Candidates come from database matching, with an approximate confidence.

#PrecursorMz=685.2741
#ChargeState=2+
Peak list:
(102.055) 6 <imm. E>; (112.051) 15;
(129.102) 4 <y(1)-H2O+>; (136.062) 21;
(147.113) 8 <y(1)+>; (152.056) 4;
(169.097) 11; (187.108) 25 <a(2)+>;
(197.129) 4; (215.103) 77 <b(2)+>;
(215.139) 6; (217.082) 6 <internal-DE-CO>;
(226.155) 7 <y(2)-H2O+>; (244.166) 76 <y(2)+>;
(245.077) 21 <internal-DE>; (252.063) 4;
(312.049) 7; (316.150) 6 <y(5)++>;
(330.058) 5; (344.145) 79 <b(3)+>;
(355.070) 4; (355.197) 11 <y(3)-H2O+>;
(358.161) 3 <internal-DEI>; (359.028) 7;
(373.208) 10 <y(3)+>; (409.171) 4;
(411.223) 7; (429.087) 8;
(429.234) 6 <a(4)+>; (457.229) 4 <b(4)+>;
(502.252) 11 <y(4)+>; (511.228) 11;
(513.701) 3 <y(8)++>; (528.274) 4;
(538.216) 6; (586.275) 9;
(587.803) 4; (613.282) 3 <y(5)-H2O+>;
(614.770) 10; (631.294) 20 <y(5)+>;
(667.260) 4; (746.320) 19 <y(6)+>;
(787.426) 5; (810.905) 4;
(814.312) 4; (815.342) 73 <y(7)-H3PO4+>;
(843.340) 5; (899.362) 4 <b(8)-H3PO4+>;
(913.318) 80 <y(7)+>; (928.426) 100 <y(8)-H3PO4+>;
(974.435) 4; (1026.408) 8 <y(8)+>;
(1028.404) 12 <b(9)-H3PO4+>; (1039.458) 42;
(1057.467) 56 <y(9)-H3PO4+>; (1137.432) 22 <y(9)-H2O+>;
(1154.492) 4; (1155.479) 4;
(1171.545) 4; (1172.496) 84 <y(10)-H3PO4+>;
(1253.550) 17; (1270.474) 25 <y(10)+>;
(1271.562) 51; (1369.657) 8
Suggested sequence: VDEIS[Phospho]DEEEPK
Estimated confidence: 0.99
Runners-up: -
Modified residues: phosphorylation on S5
Elemental formula: C53H85N12O28P
Calculated monoisotopic mass: 1368.5334 Da
Matched intensity: 74%
Cleavages seen: 10 of 10
Protein: non-specific serine/threonine protein kinase (A0A913XT11)
Position in protein: 386-396
Taxon: Exaiptasia diaphana
Neutral mass: 1368.534 Da
Order not shown by the fragments: none

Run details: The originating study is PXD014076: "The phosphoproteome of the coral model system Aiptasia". Species: Exaiptasia diaphana. Sample details: material: whole anemones; extract: TiO2 phosphopeptide enrichment after high pH fractionation. The enzyme used for digestion was trypsin. These are deconvoluted peaks, so an ion of higher charge, the precursor included, can appear at its 1+ m/z.